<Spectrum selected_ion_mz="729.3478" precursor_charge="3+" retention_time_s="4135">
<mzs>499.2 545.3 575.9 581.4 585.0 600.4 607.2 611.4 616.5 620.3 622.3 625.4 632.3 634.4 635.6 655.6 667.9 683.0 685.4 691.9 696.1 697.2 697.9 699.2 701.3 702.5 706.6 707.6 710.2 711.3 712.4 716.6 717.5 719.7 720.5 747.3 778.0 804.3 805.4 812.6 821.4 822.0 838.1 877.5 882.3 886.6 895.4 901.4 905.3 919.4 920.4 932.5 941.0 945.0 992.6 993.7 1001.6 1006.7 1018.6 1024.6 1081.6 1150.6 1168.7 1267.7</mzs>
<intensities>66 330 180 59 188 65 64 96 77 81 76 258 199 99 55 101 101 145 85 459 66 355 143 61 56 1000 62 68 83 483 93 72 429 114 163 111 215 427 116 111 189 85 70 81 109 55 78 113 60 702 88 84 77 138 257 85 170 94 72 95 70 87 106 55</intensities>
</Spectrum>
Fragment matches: 545.3 y5, 632.3 y6, 747.3 y7, 804.3 y8, 919.4 y9, 1018.6 y10, 655.6 y13²⁺, 838.1 y17²⁺, 895.4 y18²⁺, 945.0 y19²⁺, 1001.6 y20²⁺, 877.5 b9, 1024.6 b10, 1081.6 b11, 1168.7 b12, 585.0 b12²⁺, 1267.7 b13, 634.4 b13²⁺, 691.9 b14²⁺, 720.5 b15²⁺, 778.0 b16²⁺, 821.4 b17²⁺, 905.3 b19²⁺, 941.0 b20²⁺, 1006.7 b21²⁺, 901.4 y9-H2O, 992.6 y20-H2O²⁺, 575.9 b12-H2O²⁺, 625.4 b13-H2O²⁺, 683.0 b14-H2O²⁺, 711.3 b15-H2O²⁺, 812.6 b17-H2O²⁺, 805.4 y8 isotope, 920.4 y9 isotope
Best candidate: ALLVDGHGNFGSVDGDSPAAMR
Confidence in the match: 99%
PTMs: none
Formula: C92H144N28O32S
Monoisotopic mass: 2185.0222 Da
Precursor mass error: -0.3 ppm
Explained intensity: 61%
Bonds covered: 16 of 21
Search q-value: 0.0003
Source protein: DNA gyrase subunit A (gyrA, Q18C90)
Residues: 99-120
Organism: Clostridioides difficile
Observed mass: 2185.022 Da
Residues the ladder does not order: A1-L2, G6-N9, P18-A19

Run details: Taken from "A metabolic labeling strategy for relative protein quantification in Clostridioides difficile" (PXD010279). Source organism: Clostridioides difficile 630. Experimental condition: strain: 630Δerm; material: cells; extract: cytosolic protein fraction; medium: brain heart infusion (BHI) complex medium; time: late exponential phase; internal standard: 15N-labelled cells grown on 15N-CDCM. The peptides result from digestion with trypsin. Spectra from LTQ Orbitrap Velos, fragmentation method CID. Low-resolution MS/MS; allow 0.5 m/z on fragment masses.